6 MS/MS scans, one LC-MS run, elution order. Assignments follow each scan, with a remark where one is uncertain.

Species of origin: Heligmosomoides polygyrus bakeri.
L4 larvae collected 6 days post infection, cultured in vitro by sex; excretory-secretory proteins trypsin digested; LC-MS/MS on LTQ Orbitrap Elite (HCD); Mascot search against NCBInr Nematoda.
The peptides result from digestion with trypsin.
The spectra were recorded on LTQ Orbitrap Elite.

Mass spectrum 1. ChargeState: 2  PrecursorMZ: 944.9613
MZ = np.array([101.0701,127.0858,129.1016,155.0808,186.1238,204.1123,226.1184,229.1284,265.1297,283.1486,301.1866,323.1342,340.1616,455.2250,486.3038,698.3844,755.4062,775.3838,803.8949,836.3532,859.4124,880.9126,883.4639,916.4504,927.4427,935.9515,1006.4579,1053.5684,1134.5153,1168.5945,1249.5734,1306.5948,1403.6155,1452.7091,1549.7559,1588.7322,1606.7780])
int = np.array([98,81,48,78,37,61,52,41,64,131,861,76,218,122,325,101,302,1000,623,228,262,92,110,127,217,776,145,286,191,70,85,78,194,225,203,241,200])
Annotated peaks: no ion series assigned
Candidates: unknown

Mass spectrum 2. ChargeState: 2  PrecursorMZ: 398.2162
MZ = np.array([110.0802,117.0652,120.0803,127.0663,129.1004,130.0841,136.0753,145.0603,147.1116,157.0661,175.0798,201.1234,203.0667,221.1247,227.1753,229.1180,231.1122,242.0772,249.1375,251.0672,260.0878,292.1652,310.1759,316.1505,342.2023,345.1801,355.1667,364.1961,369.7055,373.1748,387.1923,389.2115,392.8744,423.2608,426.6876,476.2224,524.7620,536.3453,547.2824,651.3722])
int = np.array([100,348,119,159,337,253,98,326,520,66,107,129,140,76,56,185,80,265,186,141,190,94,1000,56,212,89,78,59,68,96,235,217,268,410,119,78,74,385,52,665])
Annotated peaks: 310.1759 is y2, 147.1116 is y1, 423.2608 is y3, 536.3453 is y4, 145.0603 is a2, 242.0772 is b3-H2O, 130.0841 is y1-NH3, 389.2115 is prec-H2O^2, 260.0878 is b3, 201.1234 is int SL, 136.0753 is imm Y, 373.1748 is b4, 292.1652 is y2-H2O, 345.1801 is a4, 227.1753 is int LL
Candidates:
1. DGSLLYK [0.65]

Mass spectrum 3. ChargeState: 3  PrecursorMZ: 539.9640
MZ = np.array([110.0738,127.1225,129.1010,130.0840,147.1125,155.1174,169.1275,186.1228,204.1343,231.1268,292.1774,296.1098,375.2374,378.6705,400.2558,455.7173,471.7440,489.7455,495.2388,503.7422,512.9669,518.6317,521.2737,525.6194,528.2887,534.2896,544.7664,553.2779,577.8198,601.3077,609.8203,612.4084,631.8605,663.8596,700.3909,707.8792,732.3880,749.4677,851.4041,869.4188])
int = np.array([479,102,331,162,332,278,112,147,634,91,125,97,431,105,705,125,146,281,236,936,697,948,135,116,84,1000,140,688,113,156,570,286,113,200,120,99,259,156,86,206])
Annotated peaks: no ion series assigned
Candidates: unknown

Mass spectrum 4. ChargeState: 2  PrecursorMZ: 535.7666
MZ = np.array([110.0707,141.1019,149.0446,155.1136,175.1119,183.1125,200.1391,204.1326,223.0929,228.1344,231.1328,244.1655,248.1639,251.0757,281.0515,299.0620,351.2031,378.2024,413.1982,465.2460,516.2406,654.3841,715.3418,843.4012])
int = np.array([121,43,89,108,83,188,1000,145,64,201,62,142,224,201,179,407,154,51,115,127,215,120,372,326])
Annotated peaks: 200.1391 is a2, 715.3418 is y6, 843.4012 is y7, 228.1344 is b2, 351.2031 is y3, 204.1326 is y2, 465.2460 is y4, 413.1982 is y7-H2O^2
Candidates:
1. NLQSYNFGK [0.90]
Modified residues: none
Chemical formula: C48H71N13O15
Bond coverage: 5 of 8

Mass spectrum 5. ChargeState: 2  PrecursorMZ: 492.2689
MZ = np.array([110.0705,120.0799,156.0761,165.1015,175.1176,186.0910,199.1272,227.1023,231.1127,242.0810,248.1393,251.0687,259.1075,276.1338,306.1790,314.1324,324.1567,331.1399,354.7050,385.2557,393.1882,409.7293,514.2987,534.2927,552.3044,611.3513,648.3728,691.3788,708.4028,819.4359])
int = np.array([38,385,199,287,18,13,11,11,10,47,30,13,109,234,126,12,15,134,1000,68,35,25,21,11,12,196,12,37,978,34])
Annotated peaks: 354.7050 is y6^2, 708.4028 is y6, 120.0799 is imm F, 276.1338 is b2, 611.3513 is y5, 306.1790 is y5^2, 259.1075 is b2-NH3, 385.2557 is y3, 691.3788 is y6-NH3, 819.4359 is y7-NH3, 248.1393 is a2, 409.7293 is y7-H2O^2, 514.2987 is y4, 175.1176 is y1, 324.1567 is int PPE, 227.1023 is int PE, 534.2927 is int PPEPI
Candidates:
1. FQPPEPIR [0.90]
Modified residues: none
Chemical formula: C46H70N12O12
Bond coverage: 5 of 7

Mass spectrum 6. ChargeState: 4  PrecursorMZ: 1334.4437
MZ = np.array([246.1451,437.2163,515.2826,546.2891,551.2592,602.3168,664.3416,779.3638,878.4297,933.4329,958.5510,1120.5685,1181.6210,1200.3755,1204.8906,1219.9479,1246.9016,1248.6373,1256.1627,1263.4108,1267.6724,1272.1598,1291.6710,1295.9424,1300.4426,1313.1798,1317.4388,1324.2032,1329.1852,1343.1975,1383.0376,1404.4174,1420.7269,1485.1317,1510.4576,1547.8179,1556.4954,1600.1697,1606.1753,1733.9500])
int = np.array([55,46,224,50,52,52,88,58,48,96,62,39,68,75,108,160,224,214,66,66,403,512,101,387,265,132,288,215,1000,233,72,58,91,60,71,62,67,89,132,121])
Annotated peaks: no ion series assigned
Candidates: unidentified